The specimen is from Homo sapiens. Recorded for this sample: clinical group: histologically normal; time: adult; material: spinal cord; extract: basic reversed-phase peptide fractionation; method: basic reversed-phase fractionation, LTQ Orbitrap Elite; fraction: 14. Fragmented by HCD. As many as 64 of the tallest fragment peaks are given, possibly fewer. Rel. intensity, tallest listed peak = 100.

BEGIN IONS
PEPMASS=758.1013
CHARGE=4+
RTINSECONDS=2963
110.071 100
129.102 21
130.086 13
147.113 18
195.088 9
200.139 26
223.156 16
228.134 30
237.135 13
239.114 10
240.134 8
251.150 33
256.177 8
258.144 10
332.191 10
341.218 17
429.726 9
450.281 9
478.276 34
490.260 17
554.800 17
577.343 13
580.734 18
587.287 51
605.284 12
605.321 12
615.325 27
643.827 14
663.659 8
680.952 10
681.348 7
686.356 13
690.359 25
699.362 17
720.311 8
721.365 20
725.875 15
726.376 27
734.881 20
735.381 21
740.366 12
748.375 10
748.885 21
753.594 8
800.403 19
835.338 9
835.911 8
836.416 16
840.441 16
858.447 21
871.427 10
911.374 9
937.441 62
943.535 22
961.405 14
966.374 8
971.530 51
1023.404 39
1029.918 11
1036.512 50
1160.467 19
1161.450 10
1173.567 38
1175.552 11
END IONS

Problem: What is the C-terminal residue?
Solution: Lysine, symbol K.

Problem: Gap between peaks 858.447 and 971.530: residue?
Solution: The interval measures 113.083 and matches leucine or isoleucine (L/I), residue mass 113.084.

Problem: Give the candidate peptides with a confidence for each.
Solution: {"RVPFDAATLHTSTAMAAQHGMDDDGTGQK": 0.99}

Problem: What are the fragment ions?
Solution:
* 110.071 = immonium H
* 129.102 = y1-H2O
* 130.086 = y1-NH3
* 147.113 = y1
* 195.088 = int. HG
* 223.156 = int. LH-CO
* 239.114 = int. HT
* 251.150 = int. LH
* 256.177 = b2
* 258.144 = y2-NH3
* 332.191 = y3
* 429.726 = b8²⁺
* 490.260 = y5
* 554.800 = b10²⁺
* 580.734 = y11²⁺
* 587.287 = y6-H2O
* 605.284 = y6
* 605.321 = b11²⁺
* 615.325 = b5
* 686.356 = b6
* 690.359 = b13-H2O²⁺
* 699.362 = b13²⁺
* 720.311 = y7
* 725.875 = b14-H2O²⁺
* 726.376 = b14-NH3²⁺
* 734.881 = b14²⁺
* 735.381 = b14²⁺ 13C
* 740.366 = b7-NH3
* 753.594 = p-H2O⁴⁺
* 800.403 = b15²⁺
* 835.338 = y8
* 835.911 = b16²⁺
* 836.416 = b16²⁺ 13C
* 840.441 = b8-H2O
* 858.447 = b8
* 871.427 = b17²⁺
* 943.535 = a9
* 961.405 = y19²⁺
* 966.374 = y9
* 971.530 = b9
* 1023.404 = y10
* 1029.918 = y20²⁺
* 1160.467 = y11

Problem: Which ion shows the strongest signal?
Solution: The peak at m/z 110.071 is immonium H: the immonium ion of histidine.

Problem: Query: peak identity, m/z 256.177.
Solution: The peak at m/z 256.177 is the ion b2, which here means the first 2 residues (RV), charge 1+.

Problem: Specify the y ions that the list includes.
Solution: y1, y3, y5, y6, y7, y8, y9, y10, y11, y19 and y20.

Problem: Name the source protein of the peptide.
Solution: Gelsolin (GSN, P06396), residues 419 to 447.